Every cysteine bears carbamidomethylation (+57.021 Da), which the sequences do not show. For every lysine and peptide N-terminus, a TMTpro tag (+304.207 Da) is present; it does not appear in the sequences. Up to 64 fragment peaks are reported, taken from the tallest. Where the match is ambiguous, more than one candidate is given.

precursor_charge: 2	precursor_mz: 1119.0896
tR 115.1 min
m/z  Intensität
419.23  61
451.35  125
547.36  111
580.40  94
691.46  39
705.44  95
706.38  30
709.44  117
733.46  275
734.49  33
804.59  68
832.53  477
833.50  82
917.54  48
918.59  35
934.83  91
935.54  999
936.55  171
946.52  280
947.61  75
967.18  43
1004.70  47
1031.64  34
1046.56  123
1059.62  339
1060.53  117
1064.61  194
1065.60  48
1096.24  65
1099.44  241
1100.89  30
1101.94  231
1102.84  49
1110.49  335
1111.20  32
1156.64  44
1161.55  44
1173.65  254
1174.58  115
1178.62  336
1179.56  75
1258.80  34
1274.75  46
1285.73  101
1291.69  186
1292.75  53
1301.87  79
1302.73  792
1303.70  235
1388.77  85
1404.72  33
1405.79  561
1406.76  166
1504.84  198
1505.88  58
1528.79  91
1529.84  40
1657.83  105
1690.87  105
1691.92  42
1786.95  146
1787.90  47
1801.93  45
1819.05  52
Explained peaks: 419.23 [b1] | 451.35 [y1] | 547.36 [b2] | 580.40 [y2] | 691.46 [y3-H2O] | 705.44 [a3] | 709.44 [y3] | 733.46 [b3] | 734.49 [b3+i] | 804.59 [a4] | 832.53 [b4] | 833.50 [b4+i] | 917.54 [y5-H2O] | 935.54 [y5] | 936.55 [y5+i] | 946.52 [b5] | 947.61 [b5+i] | 1031.64 [a6] | 1046.56 [y6-H2O] | 1059.62 [b6] | 1060.53 [b6+i] | 1064.61 [y6] | 1065.60 [y6+i] | 1110.49 [parent-H2O²⁺] | 1156.64 [b7-NH3] | 1161.55 [y7-NH3] | 1173.65 [b7] | 1174.58 [b7+i] | 1178.62 [y7] | 1179.56 [y7+i] | 1285.73 [b8-NH3] | 1291.69 [y8] | 1292.75 [y8+i] | 1302.73 [b8] | 1303.70 [b8+i] | 1388.77 [y9-NH3] | 1405.79 [y9] | 1406.76 [y9+i] | 1504.84 [y10] | 1505.88 [y10+i] | 1528.79 [b10] | 1529.84 [b10+i] | 1657.83 [b11] | 1690.87 [y11] | 1691.92 [y11+i] | 1786.95 [b12] | 1787.90 [b12+i] | 1801.93 [y12-NH3] | 1819.05 [y12]
Proposed sequence: NQWVNLNEPEEEK (0.99)
Formula: C86[13C]14H155N21[15N]4O32; Monoisotopic mass: 2236.1621 Da; Error: +1.1 ppm; Cleavages seen: 11 of 12; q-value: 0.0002; Source protein: Protein transport protein Sec16A (SEC16A, O15027); Position in protein: 2138-2150; Taxon: Homo sapiens; Neutral mass: 2236.165 Da; Stretches of unproven order: P9-E10

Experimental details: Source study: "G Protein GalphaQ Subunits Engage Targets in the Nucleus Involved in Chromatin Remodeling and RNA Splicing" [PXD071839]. The sample was obtained from Homo sapiens. Conditions of this sample: strain: HEK293A; material: cells; extract: streptavidin pulldown of biotinylated proteins; multiplexed conditions: Galphaq(Q209L)-TurboID, Galphaq(wild type)-TurboID, TurboID-CaaX control. The proteins were cleaved with trypsin. The mass spectrometer used was Orbitrap Fusion, with CID as the fragmentation method. Expect fragment mass errors of up to 0.5 m/z.